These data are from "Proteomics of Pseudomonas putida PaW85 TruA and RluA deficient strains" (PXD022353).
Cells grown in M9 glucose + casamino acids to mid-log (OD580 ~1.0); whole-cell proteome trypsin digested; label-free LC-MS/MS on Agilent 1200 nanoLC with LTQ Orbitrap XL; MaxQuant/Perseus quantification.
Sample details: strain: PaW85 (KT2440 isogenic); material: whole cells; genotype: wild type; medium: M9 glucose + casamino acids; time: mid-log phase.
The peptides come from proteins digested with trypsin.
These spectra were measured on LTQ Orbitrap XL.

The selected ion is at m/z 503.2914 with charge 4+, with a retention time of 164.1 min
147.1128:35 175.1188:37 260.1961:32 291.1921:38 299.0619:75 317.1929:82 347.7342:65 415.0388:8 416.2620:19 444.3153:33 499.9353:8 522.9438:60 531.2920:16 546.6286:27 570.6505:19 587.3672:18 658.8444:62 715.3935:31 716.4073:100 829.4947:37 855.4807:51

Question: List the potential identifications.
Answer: LRVAFELKEDDLHAILK (99%)

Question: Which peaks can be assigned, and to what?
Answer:
* 147.1128 = y1
* 260.1961 = y2
* 444.3153 = y4
* 291.1921 = y5++
* 347.7342 = y6++
* 587.3672 = b5
* 716.4073 = b6
* 829.4947 = b7
* 658.8444 = b11++
* 715.3935 = b12++
* 522.9438 = b13+++
* 546.6286 = b14+++

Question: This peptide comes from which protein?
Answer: DUF1456 family protein (PP_1190, Q88NL7), residues 93 to 109.

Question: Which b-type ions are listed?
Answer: b5, b6, b7, b11, b12, b13 and b14.